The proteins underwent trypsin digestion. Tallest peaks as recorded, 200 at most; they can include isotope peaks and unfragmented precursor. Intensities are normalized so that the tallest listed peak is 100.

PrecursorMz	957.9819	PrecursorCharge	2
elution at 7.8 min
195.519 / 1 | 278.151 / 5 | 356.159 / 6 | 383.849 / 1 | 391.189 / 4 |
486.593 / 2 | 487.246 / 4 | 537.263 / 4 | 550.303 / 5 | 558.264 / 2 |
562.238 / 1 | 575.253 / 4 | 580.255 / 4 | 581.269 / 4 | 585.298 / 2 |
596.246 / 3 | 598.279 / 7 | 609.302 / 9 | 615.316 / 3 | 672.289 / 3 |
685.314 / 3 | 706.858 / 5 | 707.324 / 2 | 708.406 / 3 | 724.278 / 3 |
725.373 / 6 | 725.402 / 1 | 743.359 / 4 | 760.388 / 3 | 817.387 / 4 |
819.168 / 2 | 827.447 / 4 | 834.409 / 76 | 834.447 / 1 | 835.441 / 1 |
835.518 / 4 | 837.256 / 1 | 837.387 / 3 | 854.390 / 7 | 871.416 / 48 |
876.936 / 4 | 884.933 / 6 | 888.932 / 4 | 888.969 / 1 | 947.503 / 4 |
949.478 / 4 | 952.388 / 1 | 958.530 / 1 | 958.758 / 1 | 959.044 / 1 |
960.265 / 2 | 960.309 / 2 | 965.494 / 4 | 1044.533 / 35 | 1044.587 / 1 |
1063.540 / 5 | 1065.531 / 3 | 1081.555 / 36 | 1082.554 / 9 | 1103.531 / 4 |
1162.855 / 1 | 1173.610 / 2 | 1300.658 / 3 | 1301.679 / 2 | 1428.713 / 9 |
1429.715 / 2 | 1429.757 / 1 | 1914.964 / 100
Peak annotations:
mz,ion
609.302,y5
834.409,y7 +PQ
947.503,y8 +I
1044.533,y9 +P
1300.658,y11 +QQ
1428.713,y12 +Q
487.246,b5
615.316,b6 +Q
743.359,b7 +Q
871.416,b8 +Q
1081.555,b10 +PI
391.189,y3-NH3
817.387,y7-NH3
356.159,b4-H2O
598.279,b6-NH3
854.390,b8-NH3
1063.540,b10-H2O
949.478,precursor-NH3++
1914.964,precursor
1082.554,b10 isotope
1429.715,y12 isotope
First choice: TGQSIQQQPIPQNSNFK 90%
Mods: none
Molecular formula: C82H131N25O28
Calculated mass: 1913.9595 Da
Intensity explained: 77%
Source protein: Polyadenylate-binding protein (PABP, A0A0Z0AZG6)
Measured neutral mass: 1913.949 Da
Order taken from the database: T1-I5, P11-Q12, N13-K17